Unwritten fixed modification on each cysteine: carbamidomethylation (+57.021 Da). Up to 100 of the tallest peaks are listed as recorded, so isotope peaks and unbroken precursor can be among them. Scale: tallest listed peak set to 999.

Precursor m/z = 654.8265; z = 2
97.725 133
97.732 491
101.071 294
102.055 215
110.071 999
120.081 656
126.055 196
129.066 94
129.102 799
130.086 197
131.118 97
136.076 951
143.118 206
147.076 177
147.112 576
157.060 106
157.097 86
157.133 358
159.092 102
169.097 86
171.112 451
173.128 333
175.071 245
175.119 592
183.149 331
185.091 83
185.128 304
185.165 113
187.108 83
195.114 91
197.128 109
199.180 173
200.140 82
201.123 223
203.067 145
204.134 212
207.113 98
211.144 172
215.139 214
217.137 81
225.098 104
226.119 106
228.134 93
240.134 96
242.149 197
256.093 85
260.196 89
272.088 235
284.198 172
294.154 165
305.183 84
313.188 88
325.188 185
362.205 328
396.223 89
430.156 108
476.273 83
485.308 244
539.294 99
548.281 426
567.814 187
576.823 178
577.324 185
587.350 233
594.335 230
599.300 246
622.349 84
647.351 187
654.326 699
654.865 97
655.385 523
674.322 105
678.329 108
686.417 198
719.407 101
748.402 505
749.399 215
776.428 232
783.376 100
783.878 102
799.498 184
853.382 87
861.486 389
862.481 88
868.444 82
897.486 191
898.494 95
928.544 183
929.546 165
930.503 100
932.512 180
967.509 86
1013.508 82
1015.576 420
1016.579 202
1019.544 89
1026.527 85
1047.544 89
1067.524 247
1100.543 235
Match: SSDSALTVWGTGK (0.99)
Modifications: none; Elemental formula: C56H89N15O21; Mass error: +2.1 ppm; Matched intensity: 24%; Bonds covered: 11 of 12; Taxon: Mus musculus; Residues the ladder does not order: none
Identified fragments: y1 at 147.112, y2 at 204.134, y3 at 305.183, y4 at 362.205, y5 at 548.281, y6 at 647.351, y7 at 748.402, y8 at 861.486, y9 at 932.512, y10 at 1019.544, b2 at 175.071, y1-H2O at 129.102, y1-NH3 at 130.086, y2-NH3 at 187.108, b2-H2O at 157.060, b3-H2O at 272.088, b5-H2O at 430.156, a2 at 147.076, immonium W at 159.092, y7 13C at 749.399

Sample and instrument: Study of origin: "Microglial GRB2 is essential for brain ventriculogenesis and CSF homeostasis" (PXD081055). Organism(s): Mus musculus. Whole brain lysed in RIPA, reduced, alkylated, chloroform/methanol precipitated, LysC/trypsin digested, C18 desalted; nanoLC (nanoACQUITY C18, 180 min gradient) on Q Exactive Plus, data-dependent top-20 HCD, label-free quantification. Experimental condition: material: whole brain; genotype: microglia-specific Grb2 knockout (Cx3cr1-Cre Grb2 fl/fl); health: hydrocephalus. Digestion protease: trypsin. Mass spectrometer Q Exactive Plus, fragmentation HCD.